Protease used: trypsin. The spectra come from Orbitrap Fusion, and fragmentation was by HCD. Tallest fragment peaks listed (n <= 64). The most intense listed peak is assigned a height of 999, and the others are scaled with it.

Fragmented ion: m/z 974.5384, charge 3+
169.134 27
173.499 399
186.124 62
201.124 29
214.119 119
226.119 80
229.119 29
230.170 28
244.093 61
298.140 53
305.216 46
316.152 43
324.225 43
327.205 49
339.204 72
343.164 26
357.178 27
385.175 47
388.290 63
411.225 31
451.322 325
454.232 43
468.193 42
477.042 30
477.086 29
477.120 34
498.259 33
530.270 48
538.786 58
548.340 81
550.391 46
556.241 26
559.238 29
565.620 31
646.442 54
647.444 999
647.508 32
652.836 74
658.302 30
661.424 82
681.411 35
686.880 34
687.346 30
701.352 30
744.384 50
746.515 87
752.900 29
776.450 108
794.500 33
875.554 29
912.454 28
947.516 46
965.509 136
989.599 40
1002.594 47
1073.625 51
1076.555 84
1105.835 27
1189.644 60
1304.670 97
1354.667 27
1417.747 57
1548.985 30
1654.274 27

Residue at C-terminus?
That is lysine (K).

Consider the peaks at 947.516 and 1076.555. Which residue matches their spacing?
Delta = 129.039; match: glutamate (E) (residue mass 129.043).

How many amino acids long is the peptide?
The peptide has 21 residues.

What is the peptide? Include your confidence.
DK[TMTpro]LDGNELDLSLSDLNEVPVK[TMTpro]
Match confidence: 99%

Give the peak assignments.
451.322,y1
550.391,y2
647.444,y3
324.225,y3^2
746.515,y4
875.554,y5
989.599,y6
548.340,b2
661.424,b3
776.450,b4
947.516,b6
1076.555,b7
538.786,b7^2
1189.644,b8
1304.670,b9
652.836,b9^2
1417.747,b10
752.900,b11^2
530.270,b7-17^2
744.384,b11-17^2
201.124,internal LS
229.119,internal LD
244.093,internal NE
298.140,internal DLS-18
316.152,internal DLS
343.164,internal DLN
357.178,internal NEL
305.216,tag ion

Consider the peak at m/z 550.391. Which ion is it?
Assignment for m/z 550.391: y2, i.e. the last 2 residues (VK), charge 1+.

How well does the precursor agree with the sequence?
The mass error is +1.5 ppm, as the calculated m/z is 974.5370.

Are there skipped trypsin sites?
1 (after K2).